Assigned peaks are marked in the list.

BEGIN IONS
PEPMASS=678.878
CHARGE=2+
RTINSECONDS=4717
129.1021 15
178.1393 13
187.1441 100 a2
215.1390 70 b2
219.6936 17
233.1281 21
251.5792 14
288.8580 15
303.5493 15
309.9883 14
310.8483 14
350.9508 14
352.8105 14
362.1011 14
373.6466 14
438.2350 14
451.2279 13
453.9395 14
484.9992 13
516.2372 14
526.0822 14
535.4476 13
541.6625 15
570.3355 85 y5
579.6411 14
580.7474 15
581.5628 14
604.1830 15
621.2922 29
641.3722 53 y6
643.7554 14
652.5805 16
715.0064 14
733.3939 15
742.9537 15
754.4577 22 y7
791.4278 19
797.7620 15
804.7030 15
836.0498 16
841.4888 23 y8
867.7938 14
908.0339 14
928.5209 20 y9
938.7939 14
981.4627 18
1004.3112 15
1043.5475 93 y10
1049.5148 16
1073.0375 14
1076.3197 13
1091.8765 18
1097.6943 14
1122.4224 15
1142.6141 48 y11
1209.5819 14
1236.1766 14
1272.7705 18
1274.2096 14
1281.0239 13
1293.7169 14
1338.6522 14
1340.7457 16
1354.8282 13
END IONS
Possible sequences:
* TLVDSSLAPLGQR (0.99)
Mods: none
Cleavages seen: 7 of 12
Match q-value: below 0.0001
Order not fixed by the main ion series: T1-L2, P9-R13

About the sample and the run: Species: Chlamydomonas reinhardtii. Sample conditions: material: soluble secretome of mating gametes; extract: SDS-PAGE gel slice, tryptic digest. The digest was prepared with trypsin. MS/MS acquired on Orbitrap Fusion.